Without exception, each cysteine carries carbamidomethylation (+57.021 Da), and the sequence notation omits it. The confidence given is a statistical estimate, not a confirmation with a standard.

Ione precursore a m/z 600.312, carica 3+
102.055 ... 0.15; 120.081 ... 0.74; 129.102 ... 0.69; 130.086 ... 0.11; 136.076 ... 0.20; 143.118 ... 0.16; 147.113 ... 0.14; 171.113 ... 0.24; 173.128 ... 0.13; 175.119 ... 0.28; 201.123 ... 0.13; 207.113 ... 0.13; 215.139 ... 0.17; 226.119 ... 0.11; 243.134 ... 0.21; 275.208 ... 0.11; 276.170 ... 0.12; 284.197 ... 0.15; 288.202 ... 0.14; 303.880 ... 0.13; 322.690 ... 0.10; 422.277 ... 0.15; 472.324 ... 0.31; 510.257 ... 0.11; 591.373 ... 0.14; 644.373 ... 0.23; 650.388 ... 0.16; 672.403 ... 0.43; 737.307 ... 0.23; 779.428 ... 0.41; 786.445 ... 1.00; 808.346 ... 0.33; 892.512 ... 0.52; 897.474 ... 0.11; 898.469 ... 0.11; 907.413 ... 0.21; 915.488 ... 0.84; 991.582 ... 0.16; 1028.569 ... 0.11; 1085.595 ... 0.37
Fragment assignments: 147.113 (y1); 275.208 (y2); 422.277 (y3); 650.388 (y5); 779.428 (y6); 892.512 (y7); 991.582 (y8); 737.307 (b6); 808.346 (b7); 907.413 (b8); 129.102 (y1-H2O); 130.086 (y1-NH3); 226.119 (b2-H2O); 284.197 (int(AVL)); 102.055 (E immonium); 120.081 (F immonium); 136.076 (Y immonium)
Putative peptide: DKSYQDAVLEDIFKK
ID confidence: 99%
PTMs: none; Molecular formula: C81H127N19O27; Theoretical neutral mass: 1797.9149 Da; Matched intensity: 44%; Cleavages seen: 8 of 14; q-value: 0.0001; Protein match: Peptidyl-prolyl cis-trans isomerase FKBP7 (FKBP7, Q9Y680); Organism: Homo sapiens; Precursor neutral mass: 1797.914 Da; Stretches of unproven order: D1-D6, D11-I12

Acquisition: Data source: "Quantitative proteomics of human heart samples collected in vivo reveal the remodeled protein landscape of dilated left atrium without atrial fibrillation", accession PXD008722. The specimen is from Homo sapiens. Sample details: material: right atrium biopsy; clinical group: mitral valve regurgitation; fraction: 7. Proteolysis: trypsin. Measured on Q Exactive (HCD).